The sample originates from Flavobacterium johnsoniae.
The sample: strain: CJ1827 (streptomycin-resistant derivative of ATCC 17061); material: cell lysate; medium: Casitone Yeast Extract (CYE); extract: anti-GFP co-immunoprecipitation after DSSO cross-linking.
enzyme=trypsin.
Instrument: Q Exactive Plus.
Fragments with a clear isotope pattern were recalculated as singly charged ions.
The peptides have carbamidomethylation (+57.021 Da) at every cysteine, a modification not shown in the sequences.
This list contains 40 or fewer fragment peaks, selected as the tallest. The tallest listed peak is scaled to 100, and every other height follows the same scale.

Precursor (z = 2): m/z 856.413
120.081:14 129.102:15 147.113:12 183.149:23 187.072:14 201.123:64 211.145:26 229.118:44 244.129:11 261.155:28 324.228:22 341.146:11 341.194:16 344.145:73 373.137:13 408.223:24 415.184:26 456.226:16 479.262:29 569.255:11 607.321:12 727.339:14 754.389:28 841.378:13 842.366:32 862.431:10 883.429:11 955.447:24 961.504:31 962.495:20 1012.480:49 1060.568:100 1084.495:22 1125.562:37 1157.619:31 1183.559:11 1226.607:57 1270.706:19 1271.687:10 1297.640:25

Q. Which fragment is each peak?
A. 344.15 is b3; 201.12 is a2; 1226.61 is y10; 1012.48 is y8; 229.12 is b2; 1125.56 is y9; 479.26 is y4; 754.39 is y6; 261.16 is y2; 415.18 is b4; 1297.64 is y11; 408.22 is y3; 129.10 is y1-H2O; 120.08 is imm. F; 187.07 is internal DA; 147.11 is y1; 607.32 is y5; 569.26 is b6-H2O; 883.43 is y7; 244.13 is y2-NH3

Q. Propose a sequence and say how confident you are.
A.
#1 DLDAATLEEFQAFNK	99%